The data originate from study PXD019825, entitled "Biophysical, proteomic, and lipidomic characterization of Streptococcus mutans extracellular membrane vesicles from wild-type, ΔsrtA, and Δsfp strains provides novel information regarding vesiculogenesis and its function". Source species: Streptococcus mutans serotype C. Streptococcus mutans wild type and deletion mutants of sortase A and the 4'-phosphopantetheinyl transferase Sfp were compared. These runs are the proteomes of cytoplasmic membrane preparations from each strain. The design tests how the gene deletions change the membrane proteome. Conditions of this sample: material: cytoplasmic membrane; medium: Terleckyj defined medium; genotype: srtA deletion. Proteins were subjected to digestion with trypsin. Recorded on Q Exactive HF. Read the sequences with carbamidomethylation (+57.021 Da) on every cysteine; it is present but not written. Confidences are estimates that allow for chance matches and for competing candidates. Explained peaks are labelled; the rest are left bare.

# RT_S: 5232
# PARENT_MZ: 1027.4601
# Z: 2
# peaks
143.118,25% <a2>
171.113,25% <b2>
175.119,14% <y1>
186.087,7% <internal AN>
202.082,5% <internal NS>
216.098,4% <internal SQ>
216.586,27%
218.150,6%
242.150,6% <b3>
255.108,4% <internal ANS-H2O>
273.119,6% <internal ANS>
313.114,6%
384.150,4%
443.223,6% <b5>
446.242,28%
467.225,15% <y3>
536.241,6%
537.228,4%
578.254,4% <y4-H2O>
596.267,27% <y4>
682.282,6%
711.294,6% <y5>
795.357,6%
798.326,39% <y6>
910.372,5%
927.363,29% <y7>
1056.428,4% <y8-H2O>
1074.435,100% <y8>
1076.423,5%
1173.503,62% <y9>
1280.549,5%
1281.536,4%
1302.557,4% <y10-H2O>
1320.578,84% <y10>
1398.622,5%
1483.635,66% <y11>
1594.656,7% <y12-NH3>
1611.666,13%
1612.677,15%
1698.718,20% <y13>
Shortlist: {"GLANSQYFVFESDEYER": 0.99}
Molecular formula: C92H128N22O32 | Calculated mass: 2052.9065 Da | Precursor error: -0.4 ppm | Share of listed intensity explained: 80% | Source protein: UDP-N-acetylmuramate--L-alanine ligase (murC, Q8DSP4) | Taxon: Streptococcus mutans | Observed mass: 2052.906 Da